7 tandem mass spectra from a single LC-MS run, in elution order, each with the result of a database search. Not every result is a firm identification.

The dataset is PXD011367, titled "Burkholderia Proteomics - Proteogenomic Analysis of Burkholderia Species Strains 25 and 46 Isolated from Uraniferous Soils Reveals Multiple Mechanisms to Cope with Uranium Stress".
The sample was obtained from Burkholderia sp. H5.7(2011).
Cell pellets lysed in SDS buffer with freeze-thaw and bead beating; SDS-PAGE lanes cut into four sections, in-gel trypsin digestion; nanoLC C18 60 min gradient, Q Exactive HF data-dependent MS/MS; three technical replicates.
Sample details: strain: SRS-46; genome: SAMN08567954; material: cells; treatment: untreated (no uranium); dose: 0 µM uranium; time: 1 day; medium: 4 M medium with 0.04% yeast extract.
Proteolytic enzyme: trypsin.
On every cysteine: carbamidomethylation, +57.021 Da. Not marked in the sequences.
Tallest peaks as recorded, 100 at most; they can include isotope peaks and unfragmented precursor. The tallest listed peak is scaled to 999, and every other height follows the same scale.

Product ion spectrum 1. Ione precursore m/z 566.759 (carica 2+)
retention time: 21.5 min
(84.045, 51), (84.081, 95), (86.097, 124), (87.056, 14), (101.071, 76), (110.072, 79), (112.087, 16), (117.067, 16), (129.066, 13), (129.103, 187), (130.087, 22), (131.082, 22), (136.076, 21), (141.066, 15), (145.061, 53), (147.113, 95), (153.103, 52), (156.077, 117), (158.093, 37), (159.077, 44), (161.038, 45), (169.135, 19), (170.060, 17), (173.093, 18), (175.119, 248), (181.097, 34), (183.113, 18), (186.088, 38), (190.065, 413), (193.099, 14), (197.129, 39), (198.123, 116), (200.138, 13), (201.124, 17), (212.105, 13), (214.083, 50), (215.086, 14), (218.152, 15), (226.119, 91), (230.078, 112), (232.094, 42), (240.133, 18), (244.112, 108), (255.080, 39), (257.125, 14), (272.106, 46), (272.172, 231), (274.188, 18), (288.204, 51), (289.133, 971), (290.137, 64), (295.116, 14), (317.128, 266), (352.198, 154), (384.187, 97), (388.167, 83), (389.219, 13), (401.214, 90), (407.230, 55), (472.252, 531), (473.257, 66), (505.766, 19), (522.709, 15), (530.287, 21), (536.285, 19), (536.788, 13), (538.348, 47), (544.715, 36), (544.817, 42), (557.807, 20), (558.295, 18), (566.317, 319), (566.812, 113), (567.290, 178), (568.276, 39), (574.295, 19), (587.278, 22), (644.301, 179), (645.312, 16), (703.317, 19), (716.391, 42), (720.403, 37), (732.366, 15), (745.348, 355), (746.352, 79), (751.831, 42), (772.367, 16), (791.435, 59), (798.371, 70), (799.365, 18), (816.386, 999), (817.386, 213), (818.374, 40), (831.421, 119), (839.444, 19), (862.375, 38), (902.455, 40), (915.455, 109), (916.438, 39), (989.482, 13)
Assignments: none
Candidate sequences: none found

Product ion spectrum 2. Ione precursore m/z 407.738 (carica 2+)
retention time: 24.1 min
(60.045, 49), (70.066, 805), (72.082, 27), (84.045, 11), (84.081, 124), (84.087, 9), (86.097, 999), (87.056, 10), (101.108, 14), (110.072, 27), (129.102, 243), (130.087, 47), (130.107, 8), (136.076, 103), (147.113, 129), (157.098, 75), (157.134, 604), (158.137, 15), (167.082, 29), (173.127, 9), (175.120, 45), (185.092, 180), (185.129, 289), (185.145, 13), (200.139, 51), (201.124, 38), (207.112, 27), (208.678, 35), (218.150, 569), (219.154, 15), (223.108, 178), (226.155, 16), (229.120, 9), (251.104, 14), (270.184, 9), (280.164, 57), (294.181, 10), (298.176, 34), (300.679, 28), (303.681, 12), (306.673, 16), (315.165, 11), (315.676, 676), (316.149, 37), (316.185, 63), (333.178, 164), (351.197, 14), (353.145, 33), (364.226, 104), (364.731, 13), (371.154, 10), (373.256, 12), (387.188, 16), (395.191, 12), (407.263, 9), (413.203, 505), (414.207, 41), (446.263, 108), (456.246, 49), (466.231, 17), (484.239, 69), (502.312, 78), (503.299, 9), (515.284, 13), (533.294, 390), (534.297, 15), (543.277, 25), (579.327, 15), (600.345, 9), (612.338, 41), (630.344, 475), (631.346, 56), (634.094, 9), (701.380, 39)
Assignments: 147.113 y(1) +K, 218.150 y(2) +A, 333.178 y(3) +D, 446.263 y(4) +I, 533.294 y(5) +S, 630.344 y(6) +P, 315.676 y(6)++, 701.380 y(7) +A, 351.197 y(7)++, 185.129 b(2) +LA, 129.102 y(1)-H2O, 130.087 y(1)-NH3, 200.139 y(2)-H2O, 201.124 y(2)-NH3, 315.165 y(3)-H2O, 316.149 y(3)-NH3, 515.284 y(5)-H2O, 612.338 y(6)-H2O, 306.673 y(6)-H2O++, 157.134 a(2), 157.098 internal-PS-CO, 167.082 internal-PS-H2O, 185.092 internal-PS, 229.120 internal-ID, 280.164 internal-PSI-H2O, 298.176 internal-PSI, 387.188 internal-SIDA, 413.203 internal-PSID, 484.239 internal-PSIDA, 60.045 immonium S, 70.066 immonium P, 84.081 immonium K-NH3, 86.097 immonium L/I, 101.108 immonium K, 130.107 y(1)-H2O iso1, 158.137 a(2) iso1, 219.154 y(2) iso1, 414.207 internal-PSID iso1, 534.297 y(5) iso1, 631.346 y(6) iso1
Candidate sequences:
1. LAPSIDAK [weak, 50%]
2. LAPSLDAK [weak, 50%]
The I/L forms fit the peaks equally well.

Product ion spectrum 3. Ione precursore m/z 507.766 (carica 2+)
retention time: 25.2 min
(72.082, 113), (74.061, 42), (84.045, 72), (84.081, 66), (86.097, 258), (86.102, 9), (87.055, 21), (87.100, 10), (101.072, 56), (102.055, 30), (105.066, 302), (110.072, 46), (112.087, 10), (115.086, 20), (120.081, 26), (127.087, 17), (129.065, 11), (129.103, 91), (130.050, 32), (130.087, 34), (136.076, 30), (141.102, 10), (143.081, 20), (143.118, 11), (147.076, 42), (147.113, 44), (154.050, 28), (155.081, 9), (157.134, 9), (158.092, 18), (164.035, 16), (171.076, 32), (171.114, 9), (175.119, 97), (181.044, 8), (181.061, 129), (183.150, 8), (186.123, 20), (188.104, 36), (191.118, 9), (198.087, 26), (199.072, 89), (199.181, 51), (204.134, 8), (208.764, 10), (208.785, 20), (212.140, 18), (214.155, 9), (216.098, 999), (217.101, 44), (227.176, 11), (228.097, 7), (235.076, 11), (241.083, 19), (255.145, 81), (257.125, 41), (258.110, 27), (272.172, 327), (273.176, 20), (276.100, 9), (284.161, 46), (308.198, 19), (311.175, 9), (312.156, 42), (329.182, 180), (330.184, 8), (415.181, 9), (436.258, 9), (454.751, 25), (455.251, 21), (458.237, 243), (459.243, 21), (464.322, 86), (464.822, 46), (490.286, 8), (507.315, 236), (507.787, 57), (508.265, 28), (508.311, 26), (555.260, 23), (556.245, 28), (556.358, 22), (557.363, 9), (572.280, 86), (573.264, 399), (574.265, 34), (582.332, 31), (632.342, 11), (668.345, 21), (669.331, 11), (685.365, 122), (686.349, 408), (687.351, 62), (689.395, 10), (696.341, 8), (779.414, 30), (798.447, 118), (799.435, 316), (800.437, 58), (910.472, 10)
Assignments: none
Candidate sequences: unidentified
Part of the spectrum fits: SQILNGEPR (2+, m/z 507.27): 175.119 y(1), 216.098 b(2), 272.172 y(2), 329.182 b(3), 458.237 y(4), 572.280 y(5), 685.365 y(6), 798.447 y(7)

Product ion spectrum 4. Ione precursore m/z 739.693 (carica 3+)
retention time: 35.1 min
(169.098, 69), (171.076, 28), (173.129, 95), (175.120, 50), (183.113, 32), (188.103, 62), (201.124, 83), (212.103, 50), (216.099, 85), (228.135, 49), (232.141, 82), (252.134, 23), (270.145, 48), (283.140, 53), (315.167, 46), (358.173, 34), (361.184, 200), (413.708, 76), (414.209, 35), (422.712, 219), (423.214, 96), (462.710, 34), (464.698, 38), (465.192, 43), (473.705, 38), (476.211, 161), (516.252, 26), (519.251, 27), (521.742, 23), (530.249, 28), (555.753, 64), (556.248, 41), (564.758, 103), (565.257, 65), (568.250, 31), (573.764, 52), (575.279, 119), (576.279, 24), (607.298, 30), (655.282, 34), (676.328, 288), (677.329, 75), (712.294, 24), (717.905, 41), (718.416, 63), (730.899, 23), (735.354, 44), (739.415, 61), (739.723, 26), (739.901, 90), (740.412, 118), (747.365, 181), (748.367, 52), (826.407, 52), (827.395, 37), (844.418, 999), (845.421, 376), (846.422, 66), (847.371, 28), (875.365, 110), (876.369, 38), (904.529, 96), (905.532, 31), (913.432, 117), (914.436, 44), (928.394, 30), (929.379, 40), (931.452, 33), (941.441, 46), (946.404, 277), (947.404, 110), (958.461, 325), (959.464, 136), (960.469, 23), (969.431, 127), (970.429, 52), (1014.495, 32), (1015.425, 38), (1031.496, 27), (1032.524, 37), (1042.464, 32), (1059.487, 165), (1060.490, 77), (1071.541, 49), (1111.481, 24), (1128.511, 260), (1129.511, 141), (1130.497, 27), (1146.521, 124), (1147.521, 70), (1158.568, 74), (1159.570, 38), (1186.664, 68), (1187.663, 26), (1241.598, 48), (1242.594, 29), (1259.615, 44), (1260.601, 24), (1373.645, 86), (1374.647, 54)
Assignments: none
Candidate sequences: none found

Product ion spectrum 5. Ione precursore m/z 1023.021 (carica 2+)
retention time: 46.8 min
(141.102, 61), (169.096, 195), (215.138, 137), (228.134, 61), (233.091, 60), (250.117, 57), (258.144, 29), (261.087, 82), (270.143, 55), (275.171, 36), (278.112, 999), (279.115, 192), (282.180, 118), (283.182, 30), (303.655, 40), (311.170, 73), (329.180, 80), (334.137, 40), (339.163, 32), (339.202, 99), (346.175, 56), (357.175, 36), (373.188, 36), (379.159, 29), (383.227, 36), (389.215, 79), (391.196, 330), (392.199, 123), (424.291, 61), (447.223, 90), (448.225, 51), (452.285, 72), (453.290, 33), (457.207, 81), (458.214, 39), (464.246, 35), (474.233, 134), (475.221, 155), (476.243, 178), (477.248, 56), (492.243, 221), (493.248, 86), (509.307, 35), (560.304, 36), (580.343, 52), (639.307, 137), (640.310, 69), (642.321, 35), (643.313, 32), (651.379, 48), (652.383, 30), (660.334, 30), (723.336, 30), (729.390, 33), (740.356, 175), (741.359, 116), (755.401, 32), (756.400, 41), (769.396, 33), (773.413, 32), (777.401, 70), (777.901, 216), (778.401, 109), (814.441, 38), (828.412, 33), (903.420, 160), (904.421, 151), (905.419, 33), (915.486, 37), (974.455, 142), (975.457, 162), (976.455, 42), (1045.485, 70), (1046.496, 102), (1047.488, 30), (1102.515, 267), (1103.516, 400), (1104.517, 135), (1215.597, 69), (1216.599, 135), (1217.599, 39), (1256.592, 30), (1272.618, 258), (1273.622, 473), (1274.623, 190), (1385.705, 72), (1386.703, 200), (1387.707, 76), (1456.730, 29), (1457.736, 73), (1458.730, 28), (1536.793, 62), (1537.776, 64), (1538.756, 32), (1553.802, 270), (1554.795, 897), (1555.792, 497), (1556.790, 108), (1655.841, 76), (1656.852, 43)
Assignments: 1272.618 y(11), 1385.705 y(12) +I, 1553.802 y(14) +AP, 777.401 y(14)++, 492.243 b(5), 660.334 b(7) +AP, 773.413 b(8) +I, 915.486 b(10) +AA, 258.144 y(2)-H2O, 1536.793 y(14)-NH3, 169.096 b(2)-H2O, 474.233 b(5)-H2O, 642.321 b(7)-H2O, 755.401 b(8)-H2O, 464.246 a(5), 493.248 b(5) iso1
Candidate sequences:
1. SVSAFAPIAAPTRCPWGEK [weak, 40%]
2. SVSAFPAIAAPTRCPWGEK [very weak, 10%]
These differ by one swap of neighbours.

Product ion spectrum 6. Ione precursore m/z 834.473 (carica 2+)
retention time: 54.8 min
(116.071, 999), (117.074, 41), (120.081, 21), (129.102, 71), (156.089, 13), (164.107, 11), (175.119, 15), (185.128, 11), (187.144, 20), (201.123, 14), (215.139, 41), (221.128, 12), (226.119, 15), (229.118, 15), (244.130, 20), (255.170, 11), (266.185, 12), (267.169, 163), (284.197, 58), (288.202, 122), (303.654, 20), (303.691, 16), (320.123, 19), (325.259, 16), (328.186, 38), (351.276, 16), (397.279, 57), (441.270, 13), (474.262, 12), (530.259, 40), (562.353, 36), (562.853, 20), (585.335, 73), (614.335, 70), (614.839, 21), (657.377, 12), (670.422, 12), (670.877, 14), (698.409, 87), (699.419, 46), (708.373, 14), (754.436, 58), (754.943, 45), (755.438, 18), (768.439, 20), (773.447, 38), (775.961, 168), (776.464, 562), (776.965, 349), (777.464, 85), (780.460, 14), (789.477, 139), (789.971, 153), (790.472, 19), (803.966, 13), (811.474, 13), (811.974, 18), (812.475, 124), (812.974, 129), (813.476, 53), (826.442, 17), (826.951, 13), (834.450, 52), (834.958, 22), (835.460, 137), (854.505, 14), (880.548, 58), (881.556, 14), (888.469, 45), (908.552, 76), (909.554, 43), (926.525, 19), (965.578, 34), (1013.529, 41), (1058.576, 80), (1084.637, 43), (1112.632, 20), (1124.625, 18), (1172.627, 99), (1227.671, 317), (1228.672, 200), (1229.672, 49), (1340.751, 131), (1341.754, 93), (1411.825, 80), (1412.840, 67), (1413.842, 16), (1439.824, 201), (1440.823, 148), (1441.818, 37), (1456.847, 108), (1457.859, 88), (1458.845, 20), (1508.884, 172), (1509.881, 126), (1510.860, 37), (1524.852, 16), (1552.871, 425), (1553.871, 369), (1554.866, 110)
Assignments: none
Candidate sequences: unidentified

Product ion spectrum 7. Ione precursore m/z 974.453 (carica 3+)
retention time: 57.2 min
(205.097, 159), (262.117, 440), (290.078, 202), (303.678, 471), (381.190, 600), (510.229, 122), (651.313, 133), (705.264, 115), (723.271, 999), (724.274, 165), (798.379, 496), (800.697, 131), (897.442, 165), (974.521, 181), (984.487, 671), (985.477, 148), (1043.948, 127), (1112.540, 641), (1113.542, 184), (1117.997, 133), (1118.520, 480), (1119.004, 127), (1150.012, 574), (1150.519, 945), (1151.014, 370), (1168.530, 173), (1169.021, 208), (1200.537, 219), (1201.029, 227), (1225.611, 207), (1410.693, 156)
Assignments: 897.442 y(8), 984.487 y(9) +S, 1150.012 y(21)++, 1200.537 y(22)++ +T, 205.097 b(2) +GF, 262.117 b(3) +G, 1150.519 y(21)++ iso1, 1151.014 y(21)++ iso2, 1201.029 y(22)++ iso1
Candidate sequences:
1. GFGFITPDEGGEDLFAHFSAITM(+15.99)NGFK [weak, 60%]